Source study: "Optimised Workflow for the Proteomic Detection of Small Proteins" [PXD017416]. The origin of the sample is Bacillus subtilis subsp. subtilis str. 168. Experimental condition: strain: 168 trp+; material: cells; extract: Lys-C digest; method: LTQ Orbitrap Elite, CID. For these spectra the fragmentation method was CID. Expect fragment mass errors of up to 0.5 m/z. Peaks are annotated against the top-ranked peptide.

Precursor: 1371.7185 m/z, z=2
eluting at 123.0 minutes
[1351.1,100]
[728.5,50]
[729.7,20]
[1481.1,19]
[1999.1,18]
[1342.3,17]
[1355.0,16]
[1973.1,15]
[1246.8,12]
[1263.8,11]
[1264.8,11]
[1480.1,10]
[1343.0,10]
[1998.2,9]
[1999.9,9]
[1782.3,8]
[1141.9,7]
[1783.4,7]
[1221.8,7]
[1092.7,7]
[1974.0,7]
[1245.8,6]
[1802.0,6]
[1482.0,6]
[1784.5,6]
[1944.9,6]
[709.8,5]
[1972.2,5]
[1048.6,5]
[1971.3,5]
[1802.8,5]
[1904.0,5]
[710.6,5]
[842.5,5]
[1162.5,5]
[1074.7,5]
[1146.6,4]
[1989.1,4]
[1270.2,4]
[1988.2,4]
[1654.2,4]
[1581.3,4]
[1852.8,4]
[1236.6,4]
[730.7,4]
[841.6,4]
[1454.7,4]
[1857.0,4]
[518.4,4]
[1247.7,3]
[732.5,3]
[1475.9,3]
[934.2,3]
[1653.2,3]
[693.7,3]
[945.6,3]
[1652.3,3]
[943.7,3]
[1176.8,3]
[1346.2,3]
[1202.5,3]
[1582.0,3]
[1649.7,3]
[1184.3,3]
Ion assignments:
518.4  y5
710.6  y7-H2O
728.5  y7
841.6  y8
945.6  b8-NH3
1074.7  b9-NH3
1141.9  y11
1245.8  b11-H2O
1246.8  b11-NH3
1247.7  b11-NH3 isotope
1263.8  b11
1264.8  b11 isotope
1343.0  b12-H2O
1480.1  y14
1652.3  y16
1653.2  y16 isotope
1998.2  b18-NH3
Likeliest peptide: (+43.01)-AINRMGFEEATPIQAQTIPLGLSNK (outside chance)